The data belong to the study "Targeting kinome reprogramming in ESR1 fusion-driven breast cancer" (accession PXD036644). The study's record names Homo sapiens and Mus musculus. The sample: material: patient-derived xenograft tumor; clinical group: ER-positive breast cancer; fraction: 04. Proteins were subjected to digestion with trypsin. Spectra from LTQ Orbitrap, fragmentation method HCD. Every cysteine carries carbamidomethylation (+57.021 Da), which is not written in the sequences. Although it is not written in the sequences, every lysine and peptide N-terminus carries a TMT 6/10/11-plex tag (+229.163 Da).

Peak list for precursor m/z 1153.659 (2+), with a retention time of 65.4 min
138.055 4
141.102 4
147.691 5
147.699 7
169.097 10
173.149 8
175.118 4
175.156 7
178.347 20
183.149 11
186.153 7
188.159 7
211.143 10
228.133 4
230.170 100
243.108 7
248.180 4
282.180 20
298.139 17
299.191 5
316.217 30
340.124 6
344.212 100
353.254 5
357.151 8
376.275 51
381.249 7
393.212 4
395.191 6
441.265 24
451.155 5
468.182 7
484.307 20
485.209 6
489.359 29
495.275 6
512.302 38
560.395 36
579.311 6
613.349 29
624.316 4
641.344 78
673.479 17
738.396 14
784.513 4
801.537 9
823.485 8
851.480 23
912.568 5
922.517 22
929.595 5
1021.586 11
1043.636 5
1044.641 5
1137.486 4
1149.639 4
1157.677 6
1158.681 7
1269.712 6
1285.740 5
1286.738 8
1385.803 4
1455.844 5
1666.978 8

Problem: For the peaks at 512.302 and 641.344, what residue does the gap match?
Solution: Gap 129.042: glutamate (E), residue mass 129.043.

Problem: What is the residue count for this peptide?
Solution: 17 residues.

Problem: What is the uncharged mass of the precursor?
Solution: The neutral mass is 2305.303 Da, from (m/z − 1.00728) × 2.

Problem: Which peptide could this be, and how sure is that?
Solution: NPAEPIAVQNNQQLALK (confidence 99%)

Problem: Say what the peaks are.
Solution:
141.102 int PA-CO
169.097 int PA
183.149 int PI-CO
211.143 int PI
228.133 int VQ
230.170 intact tag
243.108 int QN
282.180 int PIA
298.139 int PAE
316.217 a1+
344.212 b1+
357.151 int QNN
376.275 y1+
381.249 int PIAV
395.191 int PAEP
441.265 b2+
484.307 a3+
485.209 int QNNQ
489.359 y2+
495.275 b3-NH3+
512.302 b3+
560.395 y3+
579.311 int PAEPIA
613.349 a4+
624.316 b4-NH3+
641.344 b4+
673.479 y4+
738.396 b5+
784.513 y5-NH3+
801.537 y5+
823.485 a6+
851.480 b6+
912.568 y6-NH3+
922.517 b7+
929.595 y6+
1021.586 b8+
1043.636 y7+
1044.641 y7+ isotope
1149.639 b9+
1157.677 y8+
1158.681 y8+ isotope
1285.740 y9+
1455.844 y11+

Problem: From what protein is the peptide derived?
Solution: Integrator complex subunit 7 (INTS7, Q9NVH2, Homo sapiens), residues 814 to 830.